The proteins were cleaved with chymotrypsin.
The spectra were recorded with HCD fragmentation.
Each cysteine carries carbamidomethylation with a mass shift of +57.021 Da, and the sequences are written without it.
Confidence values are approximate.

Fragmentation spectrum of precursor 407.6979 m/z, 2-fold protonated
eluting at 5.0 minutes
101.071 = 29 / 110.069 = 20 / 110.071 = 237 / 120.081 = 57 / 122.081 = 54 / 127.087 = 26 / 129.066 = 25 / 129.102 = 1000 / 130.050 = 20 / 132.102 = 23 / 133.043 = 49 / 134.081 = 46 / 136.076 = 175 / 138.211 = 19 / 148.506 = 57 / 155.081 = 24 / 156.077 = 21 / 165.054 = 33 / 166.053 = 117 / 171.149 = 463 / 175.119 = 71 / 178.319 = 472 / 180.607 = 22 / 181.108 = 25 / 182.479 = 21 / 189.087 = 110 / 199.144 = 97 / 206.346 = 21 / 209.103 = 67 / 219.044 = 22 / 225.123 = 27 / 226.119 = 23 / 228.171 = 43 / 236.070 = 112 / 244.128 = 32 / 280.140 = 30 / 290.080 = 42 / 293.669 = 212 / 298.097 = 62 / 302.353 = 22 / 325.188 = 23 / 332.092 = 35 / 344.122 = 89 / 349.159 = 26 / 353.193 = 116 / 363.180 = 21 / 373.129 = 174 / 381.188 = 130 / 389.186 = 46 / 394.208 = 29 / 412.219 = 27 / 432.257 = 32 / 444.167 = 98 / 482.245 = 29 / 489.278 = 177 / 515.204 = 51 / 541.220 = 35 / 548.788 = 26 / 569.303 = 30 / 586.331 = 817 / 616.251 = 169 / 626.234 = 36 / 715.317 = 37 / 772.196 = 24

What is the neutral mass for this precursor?
From (m/z − 1.00728) × 2 we get 813.381 Da.

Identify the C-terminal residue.
Glycine (G)

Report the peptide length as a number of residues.
8 amino acid residues.

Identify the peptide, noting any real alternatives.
{"VVTAAHCG": "near certain"}

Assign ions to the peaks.
110.07 imm(H), 133.04 imm(C(cam)), 171.15 a2, 199.14 b2, 226.12 int(TAA-H2O), 236.07 y2, 244.13 int(TAA), 280.14 int(AAH), 349.16 y7-H2O^2, 373.13 y3, 381.19 int(TAAH), 444.17 y4, 515.20 y5, 616.25 y6, 715.32 y7

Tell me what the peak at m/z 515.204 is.
m/z 515.204: y5, the last 5 residues (AAHCG), charge 1+.

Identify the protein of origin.
Chymotrypsinogen B2 (CTRB2, Q6GPI1), residues 70 to 77; the same sequence is also encoded elsewhere (other genes: 3).

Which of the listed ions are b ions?
b2.